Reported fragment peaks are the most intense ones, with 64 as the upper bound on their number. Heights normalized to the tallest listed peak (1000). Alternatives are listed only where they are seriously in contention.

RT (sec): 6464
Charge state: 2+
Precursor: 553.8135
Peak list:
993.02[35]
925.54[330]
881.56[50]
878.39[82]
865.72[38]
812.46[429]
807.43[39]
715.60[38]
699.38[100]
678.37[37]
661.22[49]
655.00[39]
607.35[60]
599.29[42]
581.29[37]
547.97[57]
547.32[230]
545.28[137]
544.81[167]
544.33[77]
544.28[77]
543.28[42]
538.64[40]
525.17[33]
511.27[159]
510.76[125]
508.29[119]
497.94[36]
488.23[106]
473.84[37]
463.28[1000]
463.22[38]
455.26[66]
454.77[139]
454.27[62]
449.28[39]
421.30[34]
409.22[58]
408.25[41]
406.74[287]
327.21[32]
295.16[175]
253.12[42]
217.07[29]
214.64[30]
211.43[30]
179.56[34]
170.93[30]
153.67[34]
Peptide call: VDEKARLIY
Est. probability: 35%
Alternatives: KTPSERLLY 25%; RVDQSLLLY 20%; anything else 20%
More than one sequence is compatible with the scan.
Observed mass: 1105.612 Da
Matched peaks, taking the likeliest candidate:
  295.16 y2
  406.74 b7²⁺
  408.25 y3
  454.27 b8-H2O²⁺
  454.77 b8-NH3²⁺
  463.28 b8²⁺
  543.28 b5
  544.81 precursor-H2O²⁺
  547.32 y4-NH3
  699.38 b6
  812.46 b7
  925.54 b8

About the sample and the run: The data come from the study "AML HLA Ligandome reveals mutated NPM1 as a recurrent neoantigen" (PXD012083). Sample from Homo sapiens. Recorded for this sample: material: peripheral blood mononuclear cells; clinical group: acute myeloid leukemia; extract: HLA-bound peptides (immunoprecipitation). The peptides were measured without protease digestion. The fragments were produced by CID.